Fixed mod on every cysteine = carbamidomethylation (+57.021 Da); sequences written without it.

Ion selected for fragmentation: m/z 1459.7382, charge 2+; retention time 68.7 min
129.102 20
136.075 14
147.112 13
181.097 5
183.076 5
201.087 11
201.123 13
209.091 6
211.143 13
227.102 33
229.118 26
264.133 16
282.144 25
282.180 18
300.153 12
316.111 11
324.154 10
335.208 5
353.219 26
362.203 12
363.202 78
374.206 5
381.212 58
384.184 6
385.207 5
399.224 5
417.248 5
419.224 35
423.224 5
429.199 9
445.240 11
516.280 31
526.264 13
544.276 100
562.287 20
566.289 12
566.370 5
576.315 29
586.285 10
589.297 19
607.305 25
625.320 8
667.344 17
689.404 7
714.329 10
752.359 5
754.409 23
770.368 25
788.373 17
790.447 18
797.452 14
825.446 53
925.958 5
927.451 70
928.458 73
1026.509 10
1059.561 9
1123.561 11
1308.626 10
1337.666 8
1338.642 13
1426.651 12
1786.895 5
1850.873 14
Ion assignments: y1 +K = 147.112 | y5 = 576.315 | y6 +L = 689.404 | y7 +T = 790.447 | y26²⁺ = 1337.666 | b6 = 625.320 | b7 +Y = 788.373 | y1-H2O = 129.102 | b2-H2O = 227.102 | b3-H2O = 324.154 | b6-H2O = 607.305 | b7-H2O = 770.368 | b13-H2O = 1308.626 | immonium Y = 136.075
Plausible peptides:
#1 [Acetyl]-TTPPSVYPLAP[Oxidation]GSAAQTNSMVTLGCLVK [very low]
#2 [Acetyl]-TTPPSVYPLAPGSAAQTNSM[Oxidation]VTLGCLVK [very low]
Measured neutral mass: 2917.462 Da

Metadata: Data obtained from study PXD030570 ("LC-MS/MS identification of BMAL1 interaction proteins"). Sample origin: Homo sapiens. Pull-down proteins separated by gel; bands excised and in-gel digested; nanoLC (Easy nLC 1000) coupled to Q Exactive, data-dependent acquisition, MS1 resolution 70,000, m/z 300–1600. Protease: trypsin. Fragment spectra were generated by HCD and measured on Q Exactive.